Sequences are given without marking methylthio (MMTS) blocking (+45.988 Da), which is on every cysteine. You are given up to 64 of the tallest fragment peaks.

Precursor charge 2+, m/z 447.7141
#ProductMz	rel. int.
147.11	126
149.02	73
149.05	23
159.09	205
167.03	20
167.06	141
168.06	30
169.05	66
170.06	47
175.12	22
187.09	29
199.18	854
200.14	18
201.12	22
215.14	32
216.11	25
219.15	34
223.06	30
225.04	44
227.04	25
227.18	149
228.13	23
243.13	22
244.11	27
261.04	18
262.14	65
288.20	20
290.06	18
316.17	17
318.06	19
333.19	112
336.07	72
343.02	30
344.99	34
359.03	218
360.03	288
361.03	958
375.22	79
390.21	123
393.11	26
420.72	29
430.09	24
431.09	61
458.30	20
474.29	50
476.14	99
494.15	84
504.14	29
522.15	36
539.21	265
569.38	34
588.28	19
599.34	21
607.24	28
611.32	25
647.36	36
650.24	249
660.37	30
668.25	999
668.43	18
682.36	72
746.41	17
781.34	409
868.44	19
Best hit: LIECGWK
Estimated confidence: 99%
Mass error: -0.3 ppm; Explained intensity: 55%; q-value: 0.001; Source protein: Transcription and mRNA export factor ENY2 (Eny2, Q9JIX0); Position in protein: 37-43; Taxon: Mus musculus; Neutral mass: 893.414 Da; Residues whose order the peaks leave open: none
Explained peaks: 147.11 = y1 +K; 333.19 = y2 +W; 390.21 = y3 +G; 539.21 = y4 +C; 668.25 = y5 +E; 781.34 = y6 +I; 227.18 = b2 +LI; 316.17 = y2-NH3; 650.24 = y5-H2O; 199.18 = a2; 215.14 = int(IE-CO); 216.11 = int(GW-CO); 243.13 = int(IE); 244.11 = int(GW); 318.06 = int(ECG-H2O); 336.07 = int(ECG); 393.11 = int(CGW); 522.15 = int(ECGW); 159.09 = immonium W

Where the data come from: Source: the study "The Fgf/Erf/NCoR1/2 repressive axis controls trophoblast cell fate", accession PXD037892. Taxon: Mus musculus. Sample conditions: strain: TSGFP trophoblast stem cell line; material: trophoblast stem cells; genotype: Tbl1x-3xFlag overexpression; treatment: PD0325901; dose: 3 µM; extract: anti-FLAG co-immunoprecipitation of nuclear extract, on-bead digest; method: Orbitrap Fusion Lumos. Enzymatic digestion was performed using trypsin. Note that fragmentation was by HCD.